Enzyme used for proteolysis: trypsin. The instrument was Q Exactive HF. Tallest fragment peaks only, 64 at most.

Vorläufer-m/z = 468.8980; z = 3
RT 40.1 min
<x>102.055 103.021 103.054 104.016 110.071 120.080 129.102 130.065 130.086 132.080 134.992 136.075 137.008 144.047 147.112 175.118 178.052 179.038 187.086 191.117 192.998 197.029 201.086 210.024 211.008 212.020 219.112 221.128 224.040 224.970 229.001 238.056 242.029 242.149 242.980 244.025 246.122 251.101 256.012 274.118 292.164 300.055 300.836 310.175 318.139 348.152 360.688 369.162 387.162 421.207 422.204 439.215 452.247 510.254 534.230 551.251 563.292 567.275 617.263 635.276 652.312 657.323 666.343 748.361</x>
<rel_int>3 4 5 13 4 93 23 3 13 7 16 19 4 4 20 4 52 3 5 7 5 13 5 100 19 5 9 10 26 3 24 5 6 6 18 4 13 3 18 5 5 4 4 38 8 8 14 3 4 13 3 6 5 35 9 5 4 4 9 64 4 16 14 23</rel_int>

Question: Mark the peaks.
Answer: y1 = 147.112, y2 = 310.175, y3 = 439.215, y4 = 510.254, y5 = 657.323, y10++ = 652.312, b5 = 635.276, b5++ = 318.139, b6 = 748.361, y1-H2O = 129.102, y1-NH3 = 130.086, y2-H2O = 292.164, y3-H2O = 421.207, b5-H2O = 617.263, a2 = 221.128, FA-CO internal = 191.117, AE internal = 201.086, FA internal = 219.112, FAE internal = 348.152, RDD internal = 387.162, FRDD internal = 534.230, imm(E) = 102.055, imm(F) = 120.080, imm(Y) = 136.075

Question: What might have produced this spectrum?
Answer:
* TFRDDLFAEYK, 99%

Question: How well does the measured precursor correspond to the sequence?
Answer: We calculate m/z 468.8980, so the error is 0.0 ppm.